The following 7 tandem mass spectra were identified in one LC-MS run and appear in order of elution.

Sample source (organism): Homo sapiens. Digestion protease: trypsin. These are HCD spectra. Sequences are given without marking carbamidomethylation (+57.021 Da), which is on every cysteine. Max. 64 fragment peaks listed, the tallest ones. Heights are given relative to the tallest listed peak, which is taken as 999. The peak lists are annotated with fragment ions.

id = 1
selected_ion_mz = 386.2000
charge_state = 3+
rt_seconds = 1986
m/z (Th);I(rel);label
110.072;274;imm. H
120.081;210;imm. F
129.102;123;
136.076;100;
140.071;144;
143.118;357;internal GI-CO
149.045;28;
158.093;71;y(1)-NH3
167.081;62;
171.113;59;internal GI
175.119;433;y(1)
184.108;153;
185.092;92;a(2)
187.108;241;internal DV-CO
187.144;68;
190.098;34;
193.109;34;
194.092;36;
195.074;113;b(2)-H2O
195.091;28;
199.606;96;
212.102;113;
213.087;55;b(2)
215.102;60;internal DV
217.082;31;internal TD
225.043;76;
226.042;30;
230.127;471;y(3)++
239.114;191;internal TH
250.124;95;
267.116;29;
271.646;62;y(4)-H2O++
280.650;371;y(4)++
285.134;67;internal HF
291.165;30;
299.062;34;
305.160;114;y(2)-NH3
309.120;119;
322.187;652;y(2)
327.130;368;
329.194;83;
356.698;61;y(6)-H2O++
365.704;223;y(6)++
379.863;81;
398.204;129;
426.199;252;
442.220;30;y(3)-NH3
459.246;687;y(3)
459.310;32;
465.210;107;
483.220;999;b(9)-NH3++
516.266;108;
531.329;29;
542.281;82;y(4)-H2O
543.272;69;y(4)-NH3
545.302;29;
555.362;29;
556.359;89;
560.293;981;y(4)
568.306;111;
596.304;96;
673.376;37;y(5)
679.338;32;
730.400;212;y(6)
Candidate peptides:
  (-17.03)-QTDVGITHFR (0.90)
Modified residues: cyclisation to pyroglutamate on the N-terminus | Calculated monoisotopic mass: 1155.5673 Da | Error: +9.4 ppm | Protein: Pre-mRNA-processing-splicing factor 8 (PRPF8, Q6P2Q9)

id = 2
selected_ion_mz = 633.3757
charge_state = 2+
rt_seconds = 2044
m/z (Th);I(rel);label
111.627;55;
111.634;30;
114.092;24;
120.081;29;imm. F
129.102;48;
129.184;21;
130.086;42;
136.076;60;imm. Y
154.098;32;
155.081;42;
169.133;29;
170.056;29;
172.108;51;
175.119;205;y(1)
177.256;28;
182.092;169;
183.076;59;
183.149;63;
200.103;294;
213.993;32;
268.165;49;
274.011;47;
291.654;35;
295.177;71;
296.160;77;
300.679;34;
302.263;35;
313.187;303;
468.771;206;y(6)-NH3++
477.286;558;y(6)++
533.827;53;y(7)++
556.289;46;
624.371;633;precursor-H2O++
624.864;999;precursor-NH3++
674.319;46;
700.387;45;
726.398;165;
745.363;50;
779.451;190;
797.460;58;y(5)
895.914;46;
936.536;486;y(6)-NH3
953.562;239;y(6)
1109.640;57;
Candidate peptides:
  (+43.01)-RIRYRFRR (0.95)
Modified residues: carbamylation on the N-terminus | Calculated monoisotopic mass: 1264.7377 Da | Error: -0.7 ppm | Protein: Tyrosine-protein kinase JAK2 (JAK2, O60674)

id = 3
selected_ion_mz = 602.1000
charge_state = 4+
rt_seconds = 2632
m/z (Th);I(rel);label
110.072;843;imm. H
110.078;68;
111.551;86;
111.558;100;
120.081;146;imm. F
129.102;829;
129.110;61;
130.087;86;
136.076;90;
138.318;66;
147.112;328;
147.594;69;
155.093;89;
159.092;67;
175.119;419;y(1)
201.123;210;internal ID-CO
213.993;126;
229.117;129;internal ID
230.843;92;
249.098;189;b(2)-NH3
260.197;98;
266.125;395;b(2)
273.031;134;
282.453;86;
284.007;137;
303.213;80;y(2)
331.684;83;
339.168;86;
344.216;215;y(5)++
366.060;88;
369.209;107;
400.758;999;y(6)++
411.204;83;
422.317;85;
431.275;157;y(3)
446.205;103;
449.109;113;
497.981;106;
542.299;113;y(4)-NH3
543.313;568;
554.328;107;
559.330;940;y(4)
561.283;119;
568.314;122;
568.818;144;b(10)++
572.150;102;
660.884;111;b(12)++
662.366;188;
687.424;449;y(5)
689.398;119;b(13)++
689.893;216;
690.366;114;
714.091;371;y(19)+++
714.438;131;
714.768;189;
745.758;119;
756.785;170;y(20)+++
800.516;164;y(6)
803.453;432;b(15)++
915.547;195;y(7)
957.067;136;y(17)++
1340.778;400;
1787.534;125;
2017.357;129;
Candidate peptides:
  HQVQLLGRGFIAGIDLKQQKR (0.99)
Modified residues: none | Calculated monoisotopic mass: 2404.3815 Da | Error: -4.4 ppm | Protein: Probable ATP-dependent RNA helicase DDX23 (DDX23, Q9BUQ8)

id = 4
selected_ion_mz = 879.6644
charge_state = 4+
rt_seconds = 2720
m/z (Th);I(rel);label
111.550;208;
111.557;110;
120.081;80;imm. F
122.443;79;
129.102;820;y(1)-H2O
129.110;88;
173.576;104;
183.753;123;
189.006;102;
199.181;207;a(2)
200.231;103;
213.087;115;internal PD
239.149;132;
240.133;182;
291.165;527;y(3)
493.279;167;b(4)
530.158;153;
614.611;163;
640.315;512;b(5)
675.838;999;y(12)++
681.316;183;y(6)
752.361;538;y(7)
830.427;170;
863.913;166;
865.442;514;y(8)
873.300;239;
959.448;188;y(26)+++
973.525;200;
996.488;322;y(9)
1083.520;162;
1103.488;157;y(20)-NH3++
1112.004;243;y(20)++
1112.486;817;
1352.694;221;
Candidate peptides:
  ILEHM(+15.99)PVSNQKPDTDEAEDPEKMLANFESGK (0.90)
Modified residues: oxidation on M5 | Calculated monoisotopic mass: 3514.6232 Da | Error: +1.5 ppm | Protein: Probable ATP-dependent RNA helicase DDX23 (DDX23, Q9BUQ8)

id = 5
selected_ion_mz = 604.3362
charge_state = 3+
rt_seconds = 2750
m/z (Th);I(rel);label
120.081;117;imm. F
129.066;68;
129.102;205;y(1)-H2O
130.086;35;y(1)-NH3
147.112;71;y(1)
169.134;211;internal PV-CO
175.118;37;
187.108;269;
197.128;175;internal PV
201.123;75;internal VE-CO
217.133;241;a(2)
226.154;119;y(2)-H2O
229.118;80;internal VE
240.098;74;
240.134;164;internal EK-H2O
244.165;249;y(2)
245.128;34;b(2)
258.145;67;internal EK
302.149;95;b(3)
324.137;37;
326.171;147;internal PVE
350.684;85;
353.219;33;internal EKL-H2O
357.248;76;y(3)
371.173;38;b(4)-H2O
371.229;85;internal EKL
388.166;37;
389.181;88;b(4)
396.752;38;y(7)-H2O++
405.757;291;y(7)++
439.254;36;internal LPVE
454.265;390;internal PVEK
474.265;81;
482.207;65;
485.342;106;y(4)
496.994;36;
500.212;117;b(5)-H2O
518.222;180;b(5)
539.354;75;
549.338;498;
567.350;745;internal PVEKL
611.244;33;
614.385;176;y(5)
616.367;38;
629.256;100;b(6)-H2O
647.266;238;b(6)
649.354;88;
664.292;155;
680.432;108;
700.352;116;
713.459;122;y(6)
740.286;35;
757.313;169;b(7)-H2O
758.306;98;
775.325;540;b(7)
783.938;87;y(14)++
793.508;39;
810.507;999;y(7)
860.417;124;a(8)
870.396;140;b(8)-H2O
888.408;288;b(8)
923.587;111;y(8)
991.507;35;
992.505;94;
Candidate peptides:
  PFGSEEQLLPVEKLPK (0.99)
Modified residues: none | Calculated monoisotopic mass: 1809.9877 Da | Error: -0.5 ppm | Protein: U5 small nuclear ribonucleoprotein 200 kDa helicase (SNRNP200, O75643)

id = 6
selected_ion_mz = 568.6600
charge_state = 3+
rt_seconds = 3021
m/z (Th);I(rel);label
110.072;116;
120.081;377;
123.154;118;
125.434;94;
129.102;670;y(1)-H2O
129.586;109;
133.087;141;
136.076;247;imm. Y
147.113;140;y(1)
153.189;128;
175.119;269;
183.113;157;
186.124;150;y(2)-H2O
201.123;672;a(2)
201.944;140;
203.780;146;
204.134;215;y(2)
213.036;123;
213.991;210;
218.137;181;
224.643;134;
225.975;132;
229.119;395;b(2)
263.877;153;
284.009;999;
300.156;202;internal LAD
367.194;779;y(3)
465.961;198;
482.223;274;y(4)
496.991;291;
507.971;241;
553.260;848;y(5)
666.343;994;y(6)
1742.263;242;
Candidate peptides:
  VEVQLKDLILADYGK (0.90)
Modified residues: none | Calculated monoisotopic mass: 1702.9505 Da | Error: +4.5 ppm | Protein: Pre-mRNA-processing-splicing factor 8 (PRPF8, Q6P2Q9)

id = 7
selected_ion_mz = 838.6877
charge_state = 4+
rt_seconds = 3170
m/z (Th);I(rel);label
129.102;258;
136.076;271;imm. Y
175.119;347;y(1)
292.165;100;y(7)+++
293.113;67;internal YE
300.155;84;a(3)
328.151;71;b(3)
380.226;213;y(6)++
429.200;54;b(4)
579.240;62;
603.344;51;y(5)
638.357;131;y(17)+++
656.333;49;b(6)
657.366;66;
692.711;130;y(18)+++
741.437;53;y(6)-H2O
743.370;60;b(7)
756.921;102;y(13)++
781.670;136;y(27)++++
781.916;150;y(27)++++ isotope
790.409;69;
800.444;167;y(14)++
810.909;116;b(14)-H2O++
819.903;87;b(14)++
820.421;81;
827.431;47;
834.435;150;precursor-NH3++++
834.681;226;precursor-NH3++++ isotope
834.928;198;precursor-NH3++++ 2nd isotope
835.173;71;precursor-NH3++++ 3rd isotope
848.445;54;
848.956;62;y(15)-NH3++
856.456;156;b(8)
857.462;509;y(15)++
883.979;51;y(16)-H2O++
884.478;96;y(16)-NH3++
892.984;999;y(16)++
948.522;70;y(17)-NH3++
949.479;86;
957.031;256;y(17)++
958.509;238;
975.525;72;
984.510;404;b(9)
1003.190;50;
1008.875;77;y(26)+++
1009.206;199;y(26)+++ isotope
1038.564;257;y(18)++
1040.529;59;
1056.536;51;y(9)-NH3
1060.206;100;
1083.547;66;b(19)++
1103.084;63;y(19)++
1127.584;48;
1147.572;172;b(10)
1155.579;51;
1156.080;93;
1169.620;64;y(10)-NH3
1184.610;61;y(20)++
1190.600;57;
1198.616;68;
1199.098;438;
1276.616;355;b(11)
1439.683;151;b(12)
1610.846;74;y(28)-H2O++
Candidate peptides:
  (+42.01)-ADVTARSLQYEYKANSNLVLQADRSLIDR (0.99)
Modified residues: acetylation on the N-terminus | Calculated monoisotopic mass: 3350.7219 Da | Error: -0.1 ppm | Protein: U5 small nuclear ribonucleoprotein 200 kDa helicase (SNRNP200, O75643)